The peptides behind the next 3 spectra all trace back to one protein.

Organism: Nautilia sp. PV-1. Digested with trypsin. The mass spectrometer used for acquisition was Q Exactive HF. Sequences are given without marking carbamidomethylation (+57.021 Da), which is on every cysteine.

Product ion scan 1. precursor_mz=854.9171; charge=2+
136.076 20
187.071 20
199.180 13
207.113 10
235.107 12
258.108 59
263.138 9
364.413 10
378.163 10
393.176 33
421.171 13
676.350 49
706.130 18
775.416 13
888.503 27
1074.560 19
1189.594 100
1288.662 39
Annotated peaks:
1189.594: y11
258.108: b3
676.350: y6
1288.662: y12
393.176: a4
888.503: y8
187.071: b2
136.076: imm Y
1074.560: y10
775.416: y7
421.171: b4
235.107: int AY
207.113: int AY-CO
378.163: int YVD
263.138: int YV
Leading candidate: GEAYVDGELVSEAELK - almost certain, 99%

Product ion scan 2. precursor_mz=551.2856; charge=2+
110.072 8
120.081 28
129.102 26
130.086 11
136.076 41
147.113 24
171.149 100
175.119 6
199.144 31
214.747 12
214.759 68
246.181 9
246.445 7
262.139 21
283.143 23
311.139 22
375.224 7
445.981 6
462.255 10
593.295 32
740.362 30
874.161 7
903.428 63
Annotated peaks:
171.149: a2
903.428: y7
136.076: imm Y
593.295: y5
199.144: b2
740.362: y6
120.081: imm F
129.102: y1-H2O
147.113: y1
283.143: int YF-CO
311.139: int YF
262.139: y2
130.086: y1-NH3
462.255: y4
375.224: y3
Leading candidate: VVYFMSIDK - almost certain, 99%

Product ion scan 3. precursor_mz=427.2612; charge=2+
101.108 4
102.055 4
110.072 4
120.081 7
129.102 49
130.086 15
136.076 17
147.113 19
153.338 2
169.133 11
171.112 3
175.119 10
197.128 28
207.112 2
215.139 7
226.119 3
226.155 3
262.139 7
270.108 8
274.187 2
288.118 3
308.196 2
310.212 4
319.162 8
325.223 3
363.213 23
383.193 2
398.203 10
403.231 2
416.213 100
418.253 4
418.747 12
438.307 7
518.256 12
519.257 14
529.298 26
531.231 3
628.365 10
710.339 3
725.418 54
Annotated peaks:
416.213: y4
725.418: y7
129.102: y1-H2O
197.128: int PV
529.298: y5
363.213: y7^2
147.113: y1
130.086: y1-NH3
418.747: precursor-NH3^2
169.133: int PV-CO
628.365: y6
398.203: y4-H2O
270.108: int PGD
319.162: y3
438.307: b4
262.139: y2
310.212: int PVL
418.253: precursor-H2O^2
101.108: a1
226.155: b2
325.223: b3
383.193: int LPGD
308.196: b3-NH3
Leading candidate: KPVLPGDK - almost certain, 99%

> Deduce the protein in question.
3-hydroxyacyl-[acyl-carrier-protein] dehydratase FabZ (fabZ, B9L771, Nautilia profundicola).

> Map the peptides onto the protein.
VVYFMSIDK (86-94), KPVLPGDK (99-106), GEAYVDGELVSEAELK (125-140).

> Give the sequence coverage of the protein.
33 of its 146 residues (23%).